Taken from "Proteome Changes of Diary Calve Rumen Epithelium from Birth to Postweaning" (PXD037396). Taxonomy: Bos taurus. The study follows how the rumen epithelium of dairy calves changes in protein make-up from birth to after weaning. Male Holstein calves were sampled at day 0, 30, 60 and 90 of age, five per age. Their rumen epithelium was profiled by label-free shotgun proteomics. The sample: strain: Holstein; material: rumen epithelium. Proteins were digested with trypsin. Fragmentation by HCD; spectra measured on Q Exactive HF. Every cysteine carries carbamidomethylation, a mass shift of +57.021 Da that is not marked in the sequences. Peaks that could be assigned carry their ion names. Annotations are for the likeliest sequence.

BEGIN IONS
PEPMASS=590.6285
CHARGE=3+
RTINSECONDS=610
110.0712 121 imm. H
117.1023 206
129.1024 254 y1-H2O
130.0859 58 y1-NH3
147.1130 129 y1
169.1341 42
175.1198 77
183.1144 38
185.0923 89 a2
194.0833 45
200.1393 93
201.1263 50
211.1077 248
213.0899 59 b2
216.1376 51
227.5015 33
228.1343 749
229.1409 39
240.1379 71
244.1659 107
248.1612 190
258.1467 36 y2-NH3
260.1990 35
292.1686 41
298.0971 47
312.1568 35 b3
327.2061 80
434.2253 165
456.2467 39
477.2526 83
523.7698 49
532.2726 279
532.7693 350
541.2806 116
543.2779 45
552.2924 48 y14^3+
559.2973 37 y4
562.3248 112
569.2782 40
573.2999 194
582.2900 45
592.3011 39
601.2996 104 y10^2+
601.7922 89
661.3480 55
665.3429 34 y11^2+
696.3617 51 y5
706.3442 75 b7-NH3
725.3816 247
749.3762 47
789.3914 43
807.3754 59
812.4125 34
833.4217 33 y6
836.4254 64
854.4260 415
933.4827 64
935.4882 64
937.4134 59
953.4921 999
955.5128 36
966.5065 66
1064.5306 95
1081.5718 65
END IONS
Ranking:
1. DPVEKPGN[+0.9840]VHHHFQK: 60%
Observed mass: 1768.864 Da